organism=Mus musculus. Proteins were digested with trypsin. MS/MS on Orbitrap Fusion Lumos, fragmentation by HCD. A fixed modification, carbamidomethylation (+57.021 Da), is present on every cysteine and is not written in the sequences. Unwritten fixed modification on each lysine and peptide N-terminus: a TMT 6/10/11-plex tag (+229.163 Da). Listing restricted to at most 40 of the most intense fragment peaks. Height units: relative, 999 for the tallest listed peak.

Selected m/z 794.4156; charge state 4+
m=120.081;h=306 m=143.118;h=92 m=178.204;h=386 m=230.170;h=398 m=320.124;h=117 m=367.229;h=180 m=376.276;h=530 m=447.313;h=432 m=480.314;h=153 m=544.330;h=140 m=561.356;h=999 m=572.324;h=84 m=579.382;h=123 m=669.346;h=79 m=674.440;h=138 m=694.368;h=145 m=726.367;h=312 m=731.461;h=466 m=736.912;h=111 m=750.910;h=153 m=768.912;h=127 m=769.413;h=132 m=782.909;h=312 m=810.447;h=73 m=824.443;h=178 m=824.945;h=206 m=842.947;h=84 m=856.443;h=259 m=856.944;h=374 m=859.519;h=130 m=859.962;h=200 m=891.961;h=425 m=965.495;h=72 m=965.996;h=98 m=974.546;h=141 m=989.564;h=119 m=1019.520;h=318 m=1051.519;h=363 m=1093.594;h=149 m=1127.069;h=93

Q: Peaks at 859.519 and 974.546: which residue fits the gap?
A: The residue matching the gap of 115.027 is aspartate (D), residue mass 115.027.

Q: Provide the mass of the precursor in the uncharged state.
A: 3173.633 Da, found by subtracting 1.00728 from the m/z and multiplying the difference by 4.

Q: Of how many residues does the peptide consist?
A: It contains 26 residues.

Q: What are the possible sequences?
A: HLVGGERDPM[Oxidation]NLFAFGDVDGAGINAK
Confidence: confident

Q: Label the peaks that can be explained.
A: 120.081 imm(F), 230.170 cleaved tag, 320.124 int(FGD), 367.229 b1, 376.276 y1, 447.313 y2, 480.314 b2, 544.330 y3-NH3, 561.356 y3, 579.382 b3, 669.346 b10++, 674.440 y4, 726.367 b11++, 731.461 y5, 782.909 b12++, 856.443 b13++, 856.944 b13++ M+1, 859.519 y7, 891.961 b14++, 965.495 b15++, 965.996 b15++ M+1, 974.546 y8, 1051.519 b17++, 1093.594 b8

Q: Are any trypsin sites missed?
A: The count is 1, after R7.